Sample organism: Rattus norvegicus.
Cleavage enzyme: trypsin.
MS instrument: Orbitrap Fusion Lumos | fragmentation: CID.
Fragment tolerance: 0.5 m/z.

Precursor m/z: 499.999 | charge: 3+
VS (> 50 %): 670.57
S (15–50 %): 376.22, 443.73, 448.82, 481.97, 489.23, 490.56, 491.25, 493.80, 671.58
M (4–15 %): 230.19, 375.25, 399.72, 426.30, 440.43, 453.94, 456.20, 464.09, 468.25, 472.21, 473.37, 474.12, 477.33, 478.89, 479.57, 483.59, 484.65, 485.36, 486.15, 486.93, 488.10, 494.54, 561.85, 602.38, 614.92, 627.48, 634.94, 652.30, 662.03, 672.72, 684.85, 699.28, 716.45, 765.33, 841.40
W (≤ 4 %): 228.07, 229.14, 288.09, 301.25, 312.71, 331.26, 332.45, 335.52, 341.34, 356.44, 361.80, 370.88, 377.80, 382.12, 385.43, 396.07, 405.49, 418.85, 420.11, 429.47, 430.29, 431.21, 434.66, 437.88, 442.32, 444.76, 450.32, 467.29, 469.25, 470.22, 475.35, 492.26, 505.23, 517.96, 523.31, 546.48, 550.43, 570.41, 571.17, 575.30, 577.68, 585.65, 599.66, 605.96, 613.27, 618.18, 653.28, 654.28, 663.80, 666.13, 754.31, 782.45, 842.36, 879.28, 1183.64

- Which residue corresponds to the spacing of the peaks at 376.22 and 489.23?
  Delta = 113.01; match: leucine or isoleucine (L/I) (residue mass 113.08).

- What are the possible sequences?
    [TMT6plex]-SRPVINILK[TMT6plex]: 0.99

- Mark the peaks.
  376.22: y1 | 448.82: b6^2 | 473.37: b2 | 489.23: y2 | 561.85: b8^2 | 570.41: b3 | 602.38: y3 | 652.30: b4-17 | 653.28: b4-17+i | 716.45: y4 | 782.45: b5

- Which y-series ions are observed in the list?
  y1, y2, y3 and y4.

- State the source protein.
  Integrin subunit alpha 6 (Itga6, A0ABK0LL92), residues 503 to 511.